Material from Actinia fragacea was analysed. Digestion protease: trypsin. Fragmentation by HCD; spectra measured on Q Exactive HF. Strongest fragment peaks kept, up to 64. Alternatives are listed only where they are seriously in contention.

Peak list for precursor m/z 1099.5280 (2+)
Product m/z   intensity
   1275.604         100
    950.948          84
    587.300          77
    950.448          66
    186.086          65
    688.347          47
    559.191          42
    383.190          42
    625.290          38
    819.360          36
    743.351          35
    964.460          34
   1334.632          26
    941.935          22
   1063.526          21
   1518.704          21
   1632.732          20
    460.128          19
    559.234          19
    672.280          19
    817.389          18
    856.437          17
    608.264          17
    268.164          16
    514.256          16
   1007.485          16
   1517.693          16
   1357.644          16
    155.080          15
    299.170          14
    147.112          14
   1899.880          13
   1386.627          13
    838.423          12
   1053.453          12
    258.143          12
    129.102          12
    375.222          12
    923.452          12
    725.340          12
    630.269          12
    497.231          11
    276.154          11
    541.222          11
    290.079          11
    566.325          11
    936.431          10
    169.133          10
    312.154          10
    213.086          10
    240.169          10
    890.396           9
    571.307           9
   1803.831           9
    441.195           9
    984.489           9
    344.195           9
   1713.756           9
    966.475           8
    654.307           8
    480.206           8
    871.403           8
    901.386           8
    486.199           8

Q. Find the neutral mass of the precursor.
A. The m/z less the proton mass (1.00728), all multiplied by 2, is 2197.041 Da.

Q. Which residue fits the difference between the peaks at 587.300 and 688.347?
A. The peaks are 101.047 apart, matching threonine (T) with residue mass 101.048.

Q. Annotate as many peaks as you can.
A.
129.10  y1-H2O
147.11  y1
155.08  internal PG
186.09  b2
213.09  internal PD
258.14  y2-H2O
268.16  internal LPG
276.15  y2
299.17  b3
312.15  internal PDV
375.22  y3
383.19  internal PGID
441.20  internal PDVE
497.23  internal PGIDN
566.33  b6
587.30  y5
625.29  internal PGIDNQ
688.35  y6
817.39  y7
923.45  b9
941.94  y17-NH3 2+
950.45  y17 2+
950.95  y17 2+ isotope
964.46  y8
1063.53  y9
1275.60  y11
1386.63  y12-NH3
1517.69  y13
1518.70  y13 isotope
1632.73  y14
1899.88  y17

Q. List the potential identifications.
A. ANLPGIDNQPDVFETPDVEK - almost certain

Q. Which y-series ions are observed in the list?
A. y1, y2, y3, y5, y6, y7, y8, y9, y11, y13, y14 and y17.

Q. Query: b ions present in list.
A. b2, b3, b6 and b9.